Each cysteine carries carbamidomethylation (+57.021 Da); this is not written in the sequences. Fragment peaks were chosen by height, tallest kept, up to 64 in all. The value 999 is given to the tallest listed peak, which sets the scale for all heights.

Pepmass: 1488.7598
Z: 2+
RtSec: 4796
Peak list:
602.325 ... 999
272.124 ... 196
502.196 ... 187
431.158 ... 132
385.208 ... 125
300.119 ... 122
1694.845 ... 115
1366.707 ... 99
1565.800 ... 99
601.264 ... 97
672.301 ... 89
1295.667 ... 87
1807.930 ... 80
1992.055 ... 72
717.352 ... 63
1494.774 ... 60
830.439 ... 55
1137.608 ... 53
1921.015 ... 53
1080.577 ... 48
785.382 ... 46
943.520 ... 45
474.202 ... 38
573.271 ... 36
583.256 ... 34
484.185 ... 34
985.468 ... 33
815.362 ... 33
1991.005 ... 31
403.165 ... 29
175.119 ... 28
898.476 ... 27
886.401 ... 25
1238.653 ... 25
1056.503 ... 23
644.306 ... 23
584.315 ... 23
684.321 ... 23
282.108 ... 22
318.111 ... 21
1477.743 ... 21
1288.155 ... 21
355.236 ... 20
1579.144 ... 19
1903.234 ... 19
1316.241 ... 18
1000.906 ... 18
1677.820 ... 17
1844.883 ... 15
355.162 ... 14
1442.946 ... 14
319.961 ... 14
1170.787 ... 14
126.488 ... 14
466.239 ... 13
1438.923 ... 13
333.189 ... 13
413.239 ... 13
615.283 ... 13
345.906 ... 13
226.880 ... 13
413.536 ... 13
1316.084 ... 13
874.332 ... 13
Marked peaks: 602.325 is y6, 272.124 is b2, 502.196 is PSDMA internal, 431.158 is PSDM internal, 385.208 is b3, 300.119 is PSD internal, 1694.845 is y17, 1366.707 is y14, 1565.800 is y16, 601.264 is PSDMAV internal, 1295.667 is y13, 1807.930 is y18, 1992.055 is y20, 717.352 is y7, 1494.774 is y15, 830.439 is y8, 1137.608 is y11, 1921.015 is y19, 1080.577 is y10, 943.520 is y9, 985.468 is b9, 815.362 is b7, 175.119 is y1, 886.401 is b8, 1238.653 is y12, 1056.503 is b10, 584.315 is y6-H2O, 684.321 is b6, 282.108 is PSD-H2O internal, 318.111 is DMA internal, 1477.743 is y15-NH3, 1288.155 is y26-NH3++, 355.236 is AVAL internal, 1677.820 is y17-NH3, 333.189 is y3
Sequences that fit:
- (+43.01)-DLLPSDMAVALLEAQAGTGHIIDPATSAR: 99%
Modifications: carbamylation on the N-terminus
Molecular formula: C127H210N36O44S
Mass error: +0.9 ppm
Share of listed intensity explained: 83%
Backbone bonds with an ion: 22 of 28
From protein: Plectin (PLEC, Q15149)
Location: 3184-3212
Residues whose order the peaks leave open: D1-L2, P4-D6, P24-T26, S27-A28

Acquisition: The sample analysed here came from Homo sapiens. Sample conditions: clinical group: histologically normal; time: adult; material: CD4+ T cells; extract: basic reversed-phase peptide fractionation; method: basic reversed-phase fractionation, LTQ Orbitrap Elite; fraction: 14. Cleavage enzyme: trypsin. How were the ions fragmented? By HCD.